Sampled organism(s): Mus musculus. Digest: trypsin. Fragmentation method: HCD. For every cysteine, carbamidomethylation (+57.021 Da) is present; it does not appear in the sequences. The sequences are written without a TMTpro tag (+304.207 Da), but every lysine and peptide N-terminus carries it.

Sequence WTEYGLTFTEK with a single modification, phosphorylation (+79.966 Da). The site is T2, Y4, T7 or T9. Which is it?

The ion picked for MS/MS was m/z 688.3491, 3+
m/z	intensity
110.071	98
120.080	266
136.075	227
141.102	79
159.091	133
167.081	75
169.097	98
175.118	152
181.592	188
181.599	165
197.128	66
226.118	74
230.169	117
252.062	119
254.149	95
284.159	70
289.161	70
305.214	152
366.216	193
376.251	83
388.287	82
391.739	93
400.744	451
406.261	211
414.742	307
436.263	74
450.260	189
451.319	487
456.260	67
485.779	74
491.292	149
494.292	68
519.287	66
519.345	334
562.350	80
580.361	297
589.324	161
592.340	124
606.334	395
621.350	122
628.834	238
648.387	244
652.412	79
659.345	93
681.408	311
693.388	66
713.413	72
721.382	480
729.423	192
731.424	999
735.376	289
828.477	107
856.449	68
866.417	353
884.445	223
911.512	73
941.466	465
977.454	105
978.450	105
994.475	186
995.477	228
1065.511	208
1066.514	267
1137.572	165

Assigned site T7: WTEYGLT[+79.9663]FTEK. y4²⁺ at 414.742, y3 at 681.408 and y4 at 828.477 will fit T7 but will not fit T9. On the basis of b4 at 884.445 and b5 at 941.466, the site that fits is T7, not Y4. Evidence: b3 at 721.382, b4 at 884.445 and b5 at 941.466. Fits T7. Does not fit T2.

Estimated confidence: 99%
Labelled peaks: 120.080: immonium F, 136.075: immonium Y, 159.091: immonium W, 305.214: cleaved tag, 414.742: y4²⁺, 451.319: y1, 456.260: y5-H3PO4²⁺, 491.292: b1, 562.350: y2-H2O, 580.361: y2, 592.340: b2, 681.408: y3, 693.388: a3, 721.382: b3, 828.477: y4, 856.449: a4, 884.445: b4, 911.512: y5-H3PO4, 941.466: b5